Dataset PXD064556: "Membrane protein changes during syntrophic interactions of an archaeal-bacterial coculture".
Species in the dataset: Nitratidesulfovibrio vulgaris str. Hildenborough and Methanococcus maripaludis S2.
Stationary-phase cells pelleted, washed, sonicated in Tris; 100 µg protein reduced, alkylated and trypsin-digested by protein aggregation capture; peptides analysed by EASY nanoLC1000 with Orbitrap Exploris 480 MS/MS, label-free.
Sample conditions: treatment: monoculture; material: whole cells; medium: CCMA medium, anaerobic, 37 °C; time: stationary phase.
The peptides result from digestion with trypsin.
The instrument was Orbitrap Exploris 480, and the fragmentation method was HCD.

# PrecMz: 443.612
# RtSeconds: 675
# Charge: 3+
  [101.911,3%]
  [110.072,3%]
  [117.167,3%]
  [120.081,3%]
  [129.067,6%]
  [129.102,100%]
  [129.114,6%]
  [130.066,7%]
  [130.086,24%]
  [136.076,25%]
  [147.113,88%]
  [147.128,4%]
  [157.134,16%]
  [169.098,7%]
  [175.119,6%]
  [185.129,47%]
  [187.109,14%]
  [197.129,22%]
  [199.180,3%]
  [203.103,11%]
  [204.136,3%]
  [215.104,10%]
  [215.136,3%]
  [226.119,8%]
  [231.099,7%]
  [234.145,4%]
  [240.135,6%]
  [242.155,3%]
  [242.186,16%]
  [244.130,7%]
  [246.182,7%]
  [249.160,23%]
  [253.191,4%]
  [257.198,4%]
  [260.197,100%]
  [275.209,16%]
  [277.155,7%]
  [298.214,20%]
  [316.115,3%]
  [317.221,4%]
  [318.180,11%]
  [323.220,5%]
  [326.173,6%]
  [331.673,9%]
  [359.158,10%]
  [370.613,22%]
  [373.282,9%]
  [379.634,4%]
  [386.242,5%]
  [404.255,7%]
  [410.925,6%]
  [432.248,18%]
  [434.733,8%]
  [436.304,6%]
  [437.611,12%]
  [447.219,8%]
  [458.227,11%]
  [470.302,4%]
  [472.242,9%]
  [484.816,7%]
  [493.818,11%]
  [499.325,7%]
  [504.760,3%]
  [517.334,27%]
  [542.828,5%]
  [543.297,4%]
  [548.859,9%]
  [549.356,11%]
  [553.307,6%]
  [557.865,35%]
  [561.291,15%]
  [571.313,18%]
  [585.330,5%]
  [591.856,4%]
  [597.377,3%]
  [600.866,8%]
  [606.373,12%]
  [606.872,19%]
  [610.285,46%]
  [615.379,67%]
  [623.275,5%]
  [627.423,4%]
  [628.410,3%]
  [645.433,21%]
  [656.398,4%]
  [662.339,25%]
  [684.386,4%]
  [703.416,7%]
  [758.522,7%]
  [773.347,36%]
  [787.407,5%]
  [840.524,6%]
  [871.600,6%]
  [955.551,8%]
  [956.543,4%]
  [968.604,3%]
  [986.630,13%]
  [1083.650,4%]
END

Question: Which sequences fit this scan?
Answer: VDKDLIKIEKK
Conf.: firm

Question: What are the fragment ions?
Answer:
147.11  y1
275.21  y2
404.26  y3
517.33  y4
645.43  y5
323.22  y5^2+
758.52  y6
871.60  y7
436.30  y7^2+
986.63  y8
493.82  y8^2+
557.87  y9^2+
615.38  y10^2+
215.10  b2
458.23  b4
571.31  b5
684.39  b6
591.86  b10^2+
129.10  y1-H2O
130.09  y1-NH3
257.20  y2-H2O
386.24  y3-H2O
499.33  y4-H2O
627.42  y5-H2O
628.41  y5-NH3
484.82  y8-H2O^2+
548.86  y9-H2O^2+
549.36  y9-NH3^2+
606.37  y10-H2O^2+
606.87  y10-NH3^2+
326.17  b3-NH3
553.31  b5-H2O
277.16  b5-H2O^2+
187.11  a2
656.40  a6
437.61  precursor-H2O^3+
359.16  internal DKD
470.30  internal KDLI
472.24  internal DKDL
Further peaks fit a co-eluting peptide: IYYENGK/2 at m/z 443.72, with y2 204.14, y3 318.18, y4 447.22, y5 610.29, y6 773.35